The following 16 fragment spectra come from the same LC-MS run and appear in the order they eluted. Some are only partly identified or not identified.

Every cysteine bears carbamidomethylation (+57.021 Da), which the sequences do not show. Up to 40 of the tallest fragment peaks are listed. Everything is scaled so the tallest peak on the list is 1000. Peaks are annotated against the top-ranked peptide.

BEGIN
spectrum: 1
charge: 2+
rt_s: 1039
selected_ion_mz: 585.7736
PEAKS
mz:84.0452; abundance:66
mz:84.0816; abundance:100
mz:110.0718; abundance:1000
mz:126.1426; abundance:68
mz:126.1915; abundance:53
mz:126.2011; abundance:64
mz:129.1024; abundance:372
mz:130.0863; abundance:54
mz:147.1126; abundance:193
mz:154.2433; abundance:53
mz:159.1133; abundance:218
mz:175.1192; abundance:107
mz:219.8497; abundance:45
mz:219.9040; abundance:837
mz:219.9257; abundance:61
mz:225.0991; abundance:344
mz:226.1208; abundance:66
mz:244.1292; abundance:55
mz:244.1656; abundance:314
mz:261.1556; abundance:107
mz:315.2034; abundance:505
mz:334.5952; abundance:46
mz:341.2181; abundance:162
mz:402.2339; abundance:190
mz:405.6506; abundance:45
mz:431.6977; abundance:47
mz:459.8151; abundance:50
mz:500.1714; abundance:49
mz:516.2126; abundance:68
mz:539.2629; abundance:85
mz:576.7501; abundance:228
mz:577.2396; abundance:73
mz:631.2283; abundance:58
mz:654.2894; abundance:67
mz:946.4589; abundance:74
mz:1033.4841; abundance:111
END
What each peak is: 84.0452 [immonium E-H2O], 84.0816 [immonium K-NH3], 110.0718 [immonium H], 129.1024 [y1-H2O], 130.0863 [y1-NH3], 147.1126 [y1], 225.0991 [b2], 244.1292 [y2-NH3], 261.1556 [y2], 946.4589 [y8], 1033.4841 [y9]
Ranked matches:
  HSAELDEQNK (80%)

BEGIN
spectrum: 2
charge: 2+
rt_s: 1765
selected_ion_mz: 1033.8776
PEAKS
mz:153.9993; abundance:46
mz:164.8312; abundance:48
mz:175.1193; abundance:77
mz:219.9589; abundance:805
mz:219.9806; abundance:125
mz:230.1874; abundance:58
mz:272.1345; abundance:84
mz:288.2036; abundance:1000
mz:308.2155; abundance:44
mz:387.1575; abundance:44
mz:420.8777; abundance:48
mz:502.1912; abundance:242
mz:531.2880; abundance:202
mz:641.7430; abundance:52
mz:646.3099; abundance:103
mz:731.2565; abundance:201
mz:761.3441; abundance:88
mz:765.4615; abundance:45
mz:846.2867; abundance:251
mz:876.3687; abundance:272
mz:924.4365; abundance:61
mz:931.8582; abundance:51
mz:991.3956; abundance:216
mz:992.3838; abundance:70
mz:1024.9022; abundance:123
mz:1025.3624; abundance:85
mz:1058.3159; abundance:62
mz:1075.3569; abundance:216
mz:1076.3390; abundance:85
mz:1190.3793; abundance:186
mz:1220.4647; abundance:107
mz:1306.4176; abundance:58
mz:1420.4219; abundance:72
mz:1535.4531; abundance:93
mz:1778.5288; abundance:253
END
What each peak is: no ion series assigned
Ranked matches: none found
Some peaks fit a peptide that may have been co-isolated: RDDDNDDNDDDDDQDIR, 2+, precursor 1033.38. Ions: 175.1193 [y1], 272.1345 [b2], 288.2036 [y2], 502.1912 [b4], 531.2880 [y4], 731.2565 [b6], 761.3441 [y6], 846.2867 [b7], 876.3687 [y7], 991.3956 [y8], 1075.3569 [b9], 1190.3793 [b10], 1220.4647 [y10]

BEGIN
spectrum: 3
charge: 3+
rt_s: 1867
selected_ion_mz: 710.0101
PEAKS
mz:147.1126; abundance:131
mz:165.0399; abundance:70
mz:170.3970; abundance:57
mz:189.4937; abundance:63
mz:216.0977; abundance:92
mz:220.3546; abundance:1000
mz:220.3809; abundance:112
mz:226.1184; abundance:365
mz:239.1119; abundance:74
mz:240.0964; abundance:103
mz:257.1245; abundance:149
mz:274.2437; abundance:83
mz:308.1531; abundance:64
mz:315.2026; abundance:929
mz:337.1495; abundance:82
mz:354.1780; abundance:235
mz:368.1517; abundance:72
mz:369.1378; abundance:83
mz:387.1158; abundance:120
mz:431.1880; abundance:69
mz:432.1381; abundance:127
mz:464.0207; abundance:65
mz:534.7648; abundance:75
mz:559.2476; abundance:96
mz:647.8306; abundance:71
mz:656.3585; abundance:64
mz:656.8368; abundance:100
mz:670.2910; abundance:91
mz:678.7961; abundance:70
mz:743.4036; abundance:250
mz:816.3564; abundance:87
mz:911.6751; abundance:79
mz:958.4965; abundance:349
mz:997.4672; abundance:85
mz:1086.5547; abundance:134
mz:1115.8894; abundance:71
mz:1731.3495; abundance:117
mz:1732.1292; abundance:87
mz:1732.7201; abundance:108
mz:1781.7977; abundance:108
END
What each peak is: no ion series assigned
Ranked matches: no confident match

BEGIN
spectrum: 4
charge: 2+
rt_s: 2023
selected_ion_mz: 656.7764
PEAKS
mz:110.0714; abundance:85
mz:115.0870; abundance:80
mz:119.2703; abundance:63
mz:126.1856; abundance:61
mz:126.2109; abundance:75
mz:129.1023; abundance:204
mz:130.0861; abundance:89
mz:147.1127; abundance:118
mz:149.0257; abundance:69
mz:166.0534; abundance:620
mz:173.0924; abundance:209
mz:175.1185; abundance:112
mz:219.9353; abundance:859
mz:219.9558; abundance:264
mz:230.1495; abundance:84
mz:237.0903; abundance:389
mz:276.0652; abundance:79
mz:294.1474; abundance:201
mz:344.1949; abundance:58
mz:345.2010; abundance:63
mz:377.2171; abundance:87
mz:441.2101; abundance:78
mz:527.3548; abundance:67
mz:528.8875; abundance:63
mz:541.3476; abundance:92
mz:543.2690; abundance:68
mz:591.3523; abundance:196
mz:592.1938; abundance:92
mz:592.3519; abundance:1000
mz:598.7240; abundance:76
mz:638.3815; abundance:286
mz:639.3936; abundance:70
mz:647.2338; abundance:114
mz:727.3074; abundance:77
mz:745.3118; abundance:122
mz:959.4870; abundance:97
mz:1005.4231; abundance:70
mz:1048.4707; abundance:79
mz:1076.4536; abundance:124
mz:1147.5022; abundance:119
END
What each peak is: no ion series assigned
Ranked matches: none found

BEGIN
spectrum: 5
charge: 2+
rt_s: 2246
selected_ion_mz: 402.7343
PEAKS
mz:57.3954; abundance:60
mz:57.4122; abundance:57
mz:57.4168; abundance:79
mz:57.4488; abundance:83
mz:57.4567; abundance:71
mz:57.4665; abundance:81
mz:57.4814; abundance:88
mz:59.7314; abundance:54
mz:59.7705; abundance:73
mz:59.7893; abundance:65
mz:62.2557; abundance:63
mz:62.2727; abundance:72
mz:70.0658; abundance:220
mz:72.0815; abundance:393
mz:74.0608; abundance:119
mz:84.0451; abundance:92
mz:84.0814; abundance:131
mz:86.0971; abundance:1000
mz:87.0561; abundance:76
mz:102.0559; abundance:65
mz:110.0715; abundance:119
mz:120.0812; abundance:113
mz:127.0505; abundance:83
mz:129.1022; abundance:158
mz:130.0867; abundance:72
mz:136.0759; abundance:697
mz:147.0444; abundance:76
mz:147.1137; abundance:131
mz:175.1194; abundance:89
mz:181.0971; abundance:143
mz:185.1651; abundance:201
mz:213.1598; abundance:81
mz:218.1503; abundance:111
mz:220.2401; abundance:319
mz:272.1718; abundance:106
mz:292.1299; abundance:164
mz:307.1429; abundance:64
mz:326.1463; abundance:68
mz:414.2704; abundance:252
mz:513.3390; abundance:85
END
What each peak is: 70.0658 [immonium P], 72.0815 [immonium V], 84.0451 [immonium Q-NH3], 84.0814 [immonium K-NH3], 129.1022 [y1-H2O], 130.0867 [y1-NH3], 136.0759 [immonium Y], 147.1137 [y1], 218.1503 [y2], 292.1299 [b2], 414.2704 [y4], 513.3390 [y5]
Ranked matches:
  YQVPVAK (65%)

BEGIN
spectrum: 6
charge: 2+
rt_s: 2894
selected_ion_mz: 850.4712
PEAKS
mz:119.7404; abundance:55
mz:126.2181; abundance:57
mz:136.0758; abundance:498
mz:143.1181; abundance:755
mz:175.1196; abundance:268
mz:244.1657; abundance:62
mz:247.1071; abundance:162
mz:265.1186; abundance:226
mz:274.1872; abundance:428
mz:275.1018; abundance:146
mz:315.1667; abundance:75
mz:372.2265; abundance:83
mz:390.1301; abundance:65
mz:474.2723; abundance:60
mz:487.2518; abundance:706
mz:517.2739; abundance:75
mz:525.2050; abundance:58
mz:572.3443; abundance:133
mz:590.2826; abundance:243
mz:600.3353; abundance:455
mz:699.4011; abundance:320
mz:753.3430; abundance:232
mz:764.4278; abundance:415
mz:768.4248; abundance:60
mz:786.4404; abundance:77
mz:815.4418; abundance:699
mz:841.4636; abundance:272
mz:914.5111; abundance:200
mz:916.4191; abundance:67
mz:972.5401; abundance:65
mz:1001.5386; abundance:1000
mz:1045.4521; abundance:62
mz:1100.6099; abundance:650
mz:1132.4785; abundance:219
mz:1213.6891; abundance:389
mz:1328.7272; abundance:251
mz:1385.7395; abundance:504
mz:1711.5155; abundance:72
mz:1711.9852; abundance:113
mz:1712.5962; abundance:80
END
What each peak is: 699.4011 [b6], 768.4248 [b7-H2O], 786.4404 [b7], 841.4636 [p-H2O++], 914.5111 [y9], 1001.5386 [y10]
Ranked matches:
  KKAELESAQAAQAQVK (40%)

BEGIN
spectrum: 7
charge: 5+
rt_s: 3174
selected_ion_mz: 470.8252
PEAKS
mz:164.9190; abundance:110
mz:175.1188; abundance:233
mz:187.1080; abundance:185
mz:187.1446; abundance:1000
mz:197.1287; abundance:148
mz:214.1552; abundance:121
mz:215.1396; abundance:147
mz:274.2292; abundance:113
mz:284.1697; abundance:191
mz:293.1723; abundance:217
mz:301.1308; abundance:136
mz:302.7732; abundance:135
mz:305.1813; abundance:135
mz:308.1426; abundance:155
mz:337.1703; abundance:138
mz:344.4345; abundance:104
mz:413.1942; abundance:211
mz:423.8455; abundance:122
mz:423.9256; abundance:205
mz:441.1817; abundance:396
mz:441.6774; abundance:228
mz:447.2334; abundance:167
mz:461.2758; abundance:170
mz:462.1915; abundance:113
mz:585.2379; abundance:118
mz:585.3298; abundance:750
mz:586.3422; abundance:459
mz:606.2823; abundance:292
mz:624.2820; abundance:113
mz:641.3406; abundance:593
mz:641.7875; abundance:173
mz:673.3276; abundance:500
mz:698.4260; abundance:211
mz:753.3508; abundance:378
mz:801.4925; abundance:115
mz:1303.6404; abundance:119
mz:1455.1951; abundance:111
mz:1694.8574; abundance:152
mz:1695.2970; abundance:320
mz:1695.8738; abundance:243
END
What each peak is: 187.1446 [a2], 197.1287 [b2-H2O], 215.1396 [b2], 284.1697 [y2], 337.1703 [y5++], 447.2334 [y3], 673.3276 [y5]
Ranked matches:
  TIVSHYWHLM[Oxidation]ETYPEYHK (60%)

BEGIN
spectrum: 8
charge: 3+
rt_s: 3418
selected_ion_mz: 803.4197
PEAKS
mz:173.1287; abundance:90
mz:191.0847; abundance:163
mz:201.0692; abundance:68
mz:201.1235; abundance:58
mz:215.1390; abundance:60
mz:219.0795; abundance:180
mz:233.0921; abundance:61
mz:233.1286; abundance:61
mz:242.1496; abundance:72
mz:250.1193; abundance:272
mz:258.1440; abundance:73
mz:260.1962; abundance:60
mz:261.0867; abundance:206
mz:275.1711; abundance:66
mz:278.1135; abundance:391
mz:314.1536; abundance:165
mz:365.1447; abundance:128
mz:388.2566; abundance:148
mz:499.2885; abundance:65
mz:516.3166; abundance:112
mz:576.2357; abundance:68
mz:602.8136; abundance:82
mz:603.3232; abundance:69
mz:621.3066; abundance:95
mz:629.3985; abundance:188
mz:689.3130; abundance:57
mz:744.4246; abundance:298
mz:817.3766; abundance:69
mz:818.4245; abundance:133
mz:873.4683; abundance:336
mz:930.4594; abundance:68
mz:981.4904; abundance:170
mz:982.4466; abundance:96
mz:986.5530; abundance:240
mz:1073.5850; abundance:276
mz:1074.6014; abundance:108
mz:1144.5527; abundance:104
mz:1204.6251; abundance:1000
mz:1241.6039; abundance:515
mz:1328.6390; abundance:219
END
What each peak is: no ion series assigned
Ranked matches: unknown
Some peaks fit a peptide that may have been co-isolated: NYSPYYNTIDDLK, 2+, precursor 803.38. Ions: 260.1962 [y2], 278.1135 [b2], 365.1447 [b3], 818.4245 [y7], 981.4904 [y8], 1144.5527 [y9], 1241.6039 [y10], 1328.6390 [y11]

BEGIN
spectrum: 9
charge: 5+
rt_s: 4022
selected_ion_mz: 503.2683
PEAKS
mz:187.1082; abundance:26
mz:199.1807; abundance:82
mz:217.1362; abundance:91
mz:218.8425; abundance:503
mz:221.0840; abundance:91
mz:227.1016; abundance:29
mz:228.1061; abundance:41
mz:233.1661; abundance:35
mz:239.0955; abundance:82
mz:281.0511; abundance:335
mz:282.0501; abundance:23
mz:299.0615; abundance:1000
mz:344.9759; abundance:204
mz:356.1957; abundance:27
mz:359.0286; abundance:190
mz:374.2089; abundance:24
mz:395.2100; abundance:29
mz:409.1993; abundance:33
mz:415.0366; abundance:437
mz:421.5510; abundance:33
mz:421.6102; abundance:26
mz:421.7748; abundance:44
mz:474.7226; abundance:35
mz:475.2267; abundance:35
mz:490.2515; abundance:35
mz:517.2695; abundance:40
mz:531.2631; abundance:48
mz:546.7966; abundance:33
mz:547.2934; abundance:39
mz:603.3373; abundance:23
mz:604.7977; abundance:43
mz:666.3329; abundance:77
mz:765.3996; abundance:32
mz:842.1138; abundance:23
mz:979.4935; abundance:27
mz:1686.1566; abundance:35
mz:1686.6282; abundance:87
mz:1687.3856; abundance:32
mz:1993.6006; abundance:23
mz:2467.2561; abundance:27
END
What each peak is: 217.1362 [a2], 474.7226 [b9++], 475.2267 [b9++ isotope], 490.2515 [y9++], 531.2631 [b10++], 546.7966 [y10++], 547.2934 [y10++ isotope], 603.3373 [y11++], 604.7977 [b11++], 666.3329 [y6], 765.3996 [y7], 979.4935 [y9]
Ranked matches:
  MIDVAHSHGLFVLLDVVHSHASK (90%)
Calculated mass: 2511.3056 Da
Precursor error: -0.2 ppm

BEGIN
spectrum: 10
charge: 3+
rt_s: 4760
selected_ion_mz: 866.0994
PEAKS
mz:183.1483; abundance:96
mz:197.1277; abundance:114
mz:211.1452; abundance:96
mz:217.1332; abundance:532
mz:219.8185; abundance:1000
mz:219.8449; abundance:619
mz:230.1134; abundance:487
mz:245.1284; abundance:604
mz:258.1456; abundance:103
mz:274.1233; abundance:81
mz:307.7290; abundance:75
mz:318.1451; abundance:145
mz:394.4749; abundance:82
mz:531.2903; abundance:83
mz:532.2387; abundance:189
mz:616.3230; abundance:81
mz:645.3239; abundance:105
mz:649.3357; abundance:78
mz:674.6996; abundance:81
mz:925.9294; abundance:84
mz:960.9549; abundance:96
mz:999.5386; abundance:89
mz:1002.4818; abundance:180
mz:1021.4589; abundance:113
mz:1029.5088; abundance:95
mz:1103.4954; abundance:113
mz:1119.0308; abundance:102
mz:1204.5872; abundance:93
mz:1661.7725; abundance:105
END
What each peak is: no ion series assigned
Ranked matches: no reliable match

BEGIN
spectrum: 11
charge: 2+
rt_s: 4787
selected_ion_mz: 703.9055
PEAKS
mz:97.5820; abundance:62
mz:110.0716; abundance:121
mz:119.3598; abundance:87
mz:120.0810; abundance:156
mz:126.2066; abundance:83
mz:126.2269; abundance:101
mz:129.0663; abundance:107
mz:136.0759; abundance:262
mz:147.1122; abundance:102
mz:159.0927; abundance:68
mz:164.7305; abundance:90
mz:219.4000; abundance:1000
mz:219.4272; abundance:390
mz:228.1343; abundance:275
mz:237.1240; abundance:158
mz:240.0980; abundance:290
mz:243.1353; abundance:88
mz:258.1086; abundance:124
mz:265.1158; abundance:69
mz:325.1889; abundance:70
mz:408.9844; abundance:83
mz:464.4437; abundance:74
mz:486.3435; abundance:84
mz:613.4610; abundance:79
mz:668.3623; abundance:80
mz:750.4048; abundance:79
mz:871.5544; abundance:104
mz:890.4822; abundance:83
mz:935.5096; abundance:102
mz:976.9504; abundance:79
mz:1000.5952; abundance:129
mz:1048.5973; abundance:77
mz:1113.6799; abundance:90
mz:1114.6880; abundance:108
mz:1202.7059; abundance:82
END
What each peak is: no ion series assigned
Ranked matches: no reliable match

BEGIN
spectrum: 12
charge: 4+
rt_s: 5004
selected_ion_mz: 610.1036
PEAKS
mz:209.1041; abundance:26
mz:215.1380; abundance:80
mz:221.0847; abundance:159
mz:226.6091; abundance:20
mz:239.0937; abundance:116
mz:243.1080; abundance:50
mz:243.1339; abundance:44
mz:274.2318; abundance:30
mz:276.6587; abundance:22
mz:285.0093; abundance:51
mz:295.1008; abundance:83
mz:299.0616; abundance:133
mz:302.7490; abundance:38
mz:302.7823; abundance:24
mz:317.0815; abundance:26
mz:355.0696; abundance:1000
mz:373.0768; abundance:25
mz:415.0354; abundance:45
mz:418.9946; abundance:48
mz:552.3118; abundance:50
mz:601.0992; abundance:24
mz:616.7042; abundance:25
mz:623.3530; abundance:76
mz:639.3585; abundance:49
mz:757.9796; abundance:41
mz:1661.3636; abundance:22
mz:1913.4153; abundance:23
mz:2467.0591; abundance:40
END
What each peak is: no ion series assigned
Ranked matches: none found

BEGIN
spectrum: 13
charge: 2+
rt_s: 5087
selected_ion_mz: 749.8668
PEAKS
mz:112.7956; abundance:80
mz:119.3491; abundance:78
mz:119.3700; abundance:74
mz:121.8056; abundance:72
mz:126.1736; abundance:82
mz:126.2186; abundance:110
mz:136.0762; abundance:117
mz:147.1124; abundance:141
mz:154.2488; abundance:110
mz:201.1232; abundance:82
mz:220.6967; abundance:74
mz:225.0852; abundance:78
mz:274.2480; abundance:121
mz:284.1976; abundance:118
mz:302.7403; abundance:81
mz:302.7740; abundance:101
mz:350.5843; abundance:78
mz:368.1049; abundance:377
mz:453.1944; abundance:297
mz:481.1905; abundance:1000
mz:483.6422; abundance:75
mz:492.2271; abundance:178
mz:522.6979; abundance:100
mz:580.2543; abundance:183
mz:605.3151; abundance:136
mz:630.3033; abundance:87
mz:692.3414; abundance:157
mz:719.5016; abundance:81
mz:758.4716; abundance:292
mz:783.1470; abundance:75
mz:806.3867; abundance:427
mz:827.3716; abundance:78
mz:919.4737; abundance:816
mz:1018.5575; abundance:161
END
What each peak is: no ion series assigned
Ranked matches: no confident match

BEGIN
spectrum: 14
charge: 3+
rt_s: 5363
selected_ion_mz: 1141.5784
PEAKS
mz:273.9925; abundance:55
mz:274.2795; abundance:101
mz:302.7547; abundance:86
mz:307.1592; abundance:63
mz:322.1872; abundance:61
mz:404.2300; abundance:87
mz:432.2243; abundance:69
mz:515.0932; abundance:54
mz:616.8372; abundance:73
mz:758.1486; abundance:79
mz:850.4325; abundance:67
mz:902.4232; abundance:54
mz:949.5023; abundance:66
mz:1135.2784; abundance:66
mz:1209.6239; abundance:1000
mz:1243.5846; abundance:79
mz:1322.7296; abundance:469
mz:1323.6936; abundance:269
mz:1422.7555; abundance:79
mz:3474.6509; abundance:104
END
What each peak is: 322.1872 [y2], 404.2300 [a5], 432.2243 [b5], 850.4325 [y7], 949.5023 [y8], 1209.6239 [y10], 1243.5846 [b15], 1322.7296 [y11]
Ranked matches:
  GGIGFPVSGGSGAQAAGADLETTVLPYVQSLAEFR (60%)

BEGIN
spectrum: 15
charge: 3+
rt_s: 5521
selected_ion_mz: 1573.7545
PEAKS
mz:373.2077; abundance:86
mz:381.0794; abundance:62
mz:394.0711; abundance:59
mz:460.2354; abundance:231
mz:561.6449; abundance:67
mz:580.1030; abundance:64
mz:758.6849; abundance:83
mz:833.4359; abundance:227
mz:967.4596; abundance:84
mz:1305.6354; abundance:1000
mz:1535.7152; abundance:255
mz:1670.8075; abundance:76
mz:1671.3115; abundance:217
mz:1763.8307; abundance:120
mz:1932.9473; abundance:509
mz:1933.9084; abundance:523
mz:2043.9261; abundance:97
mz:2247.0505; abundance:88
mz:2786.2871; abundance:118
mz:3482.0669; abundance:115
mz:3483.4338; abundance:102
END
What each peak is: no ion series assigned
Ranked matches: not identified

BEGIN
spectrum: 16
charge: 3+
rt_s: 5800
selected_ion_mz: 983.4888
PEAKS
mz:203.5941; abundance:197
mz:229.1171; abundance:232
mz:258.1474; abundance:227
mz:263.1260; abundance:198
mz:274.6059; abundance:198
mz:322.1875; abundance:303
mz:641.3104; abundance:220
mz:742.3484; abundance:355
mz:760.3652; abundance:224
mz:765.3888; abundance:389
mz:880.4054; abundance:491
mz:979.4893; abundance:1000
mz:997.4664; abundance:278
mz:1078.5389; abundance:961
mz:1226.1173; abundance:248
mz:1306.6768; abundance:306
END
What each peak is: no ion series assigned
Ranked matches: no peptide assigned

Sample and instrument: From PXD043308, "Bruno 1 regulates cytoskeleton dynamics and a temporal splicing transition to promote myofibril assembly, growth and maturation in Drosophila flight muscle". The sample analysed here came from Drosophila melanogaster. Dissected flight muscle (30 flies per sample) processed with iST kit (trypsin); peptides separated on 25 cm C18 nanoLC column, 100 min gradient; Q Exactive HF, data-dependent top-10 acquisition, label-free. Conditions of this sample: material: flight muscle. Digestion enzyme: trypsin. Fragmentation: HCD; instrument: Q Exactive HF.